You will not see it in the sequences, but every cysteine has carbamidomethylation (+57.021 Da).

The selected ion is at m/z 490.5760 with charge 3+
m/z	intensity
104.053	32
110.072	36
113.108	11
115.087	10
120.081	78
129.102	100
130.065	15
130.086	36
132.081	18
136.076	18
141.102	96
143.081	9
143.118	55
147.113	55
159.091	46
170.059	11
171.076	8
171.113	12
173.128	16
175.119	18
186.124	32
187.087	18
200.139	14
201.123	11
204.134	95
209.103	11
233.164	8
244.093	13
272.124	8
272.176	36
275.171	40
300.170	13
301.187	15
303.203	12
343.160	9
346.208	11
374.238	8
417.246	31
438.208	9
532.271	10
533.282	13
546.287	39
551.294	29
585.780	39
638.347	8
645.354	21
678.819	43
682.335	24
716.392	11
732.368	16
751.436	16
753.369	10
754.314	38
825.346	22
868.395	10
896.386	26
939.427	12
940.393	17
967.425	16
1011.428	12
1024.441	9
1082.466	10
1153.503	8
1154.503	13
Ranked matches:
1) LWGDRYFDAAAGK: 99%
Calculated monoisotopic mass: 1468.7099 Da
Mass error: -2.5 ppm
Bonds covered: 8 of 12
From protein: Elongation factor 2 (LOC127349691, A0A8C4GKB0)
Residues: 266-278
Neutral mass: 1468.706 Da
Peak labels:
147.113	y1
204.134	y2
275.171	y3
346.208	y4
417.246	y5
532.271	y6
585.780	y11(2+)
678.819	y12(2+)
300.170	b2
129.102	y1-H2O
130.086	y1-NH3
186.124	y2-H2O
272.176	a2
120.081	immonium F
136.076	immonium Y
159.091	immonium W

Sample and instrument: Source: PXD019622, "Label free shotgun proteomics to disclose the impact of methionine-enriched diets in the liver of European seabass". The origin of the sample is Dicentrarchus labrax. European seabass juveniles were fed plant-based diets with four dietary methionine levels (0.77%, 1%, 1.36% and 1.66% w/w; 1% is the reference diet) for 85 days in triplicate tanks. Liver proteomes of three fish per tank (nine per diet) were compared by label-free shotgun proteomics to assess the hepatic response to methionine supplementation. Conditions of this sample: material: liver; time: 85 days of feeding. Digestion was done with trypsin. The mass spectrometer was Q Exactive.